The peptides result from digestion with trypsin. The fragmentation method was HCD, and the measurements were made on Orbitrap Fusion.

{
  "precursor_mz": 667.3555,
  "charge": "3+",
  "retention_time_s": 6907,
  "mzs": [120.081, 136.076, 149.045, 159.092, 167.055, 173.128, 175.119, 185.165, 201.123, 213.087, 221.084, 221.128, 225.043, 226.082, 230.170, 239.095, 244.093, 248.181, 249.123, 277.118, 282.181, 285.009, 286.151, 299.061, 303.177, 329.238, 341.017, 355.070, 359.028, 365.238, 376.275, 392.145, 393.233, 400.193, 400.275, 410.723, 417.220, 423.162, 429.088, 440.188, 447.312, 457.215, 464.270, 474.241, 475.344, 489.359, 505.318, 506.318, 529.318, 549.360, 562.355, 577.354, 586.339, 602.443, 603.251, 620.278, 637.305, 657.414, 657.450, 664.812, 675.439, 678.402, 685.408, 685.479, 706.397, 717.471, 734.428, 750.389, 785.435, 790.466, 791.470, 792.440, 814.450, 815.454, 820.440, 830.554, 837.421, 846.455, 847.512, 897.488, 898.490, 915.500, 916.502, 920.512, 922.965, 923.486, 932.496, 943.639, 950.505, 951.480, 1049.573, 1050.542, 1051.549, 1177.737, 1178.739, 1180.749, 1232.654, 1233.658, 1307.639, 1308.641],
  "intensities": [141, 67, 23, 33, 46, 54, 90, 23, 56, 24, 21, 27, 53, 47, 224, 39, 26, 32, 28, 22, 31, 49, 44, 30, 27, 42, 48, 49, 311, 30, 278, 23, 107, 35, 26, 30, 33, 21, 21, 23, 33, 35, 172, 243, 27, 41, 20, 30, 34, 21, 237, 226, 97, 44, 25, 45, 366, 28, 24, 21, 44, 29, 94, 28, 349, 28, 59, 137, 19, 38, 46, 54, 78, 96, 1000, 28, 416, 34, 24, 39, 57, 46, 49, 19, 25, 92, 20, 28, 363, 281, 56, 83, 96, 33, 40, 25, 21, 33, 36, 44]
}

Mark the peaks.
mz,ion
175.119,y1 +R
303.177,y2 +Q
417.220,y3 +N
474.241,y4 +G
637.305,y5 +Y
750.389,y6 +L
837.421,y7 +S
950.505,y8 +I
1049.573,y9 +V
393.233,b1 +[+229.1629]-Y
464.270,b2 +A
577.354,b3 +L
706.397,b4 +E
820.440,b5 +N
951.480,b6 +M
1050.542,b7 +V
286.151,y2-17
400.193,y3-17
457.215,y4-17
620.278,y5-17
932.496,y8-18
1232.654,b9-18
365.238,a1
549.360,a3
678.402,a4
792.440,a5
923.486,a6
173.128,IS-28 internal
201.123,IS internal
226.082,EN-18 internal
244.093,EN internal
136.076,imm(Y)
230.170,cleaved tag
1051.549,b7 isotope

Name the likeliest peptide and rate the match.
[+229.1629]-YALENMVISLYGNQR
Certainty: 0.99

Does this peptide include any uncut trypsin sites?
Zero.

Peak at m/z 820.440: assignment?
Peak m/z 820.440 -> b5: the first 5 residues (YALEN), charge 1+.

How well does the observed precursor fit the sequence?
m/z (calc) = 667.3539; error = +2.3 ppm.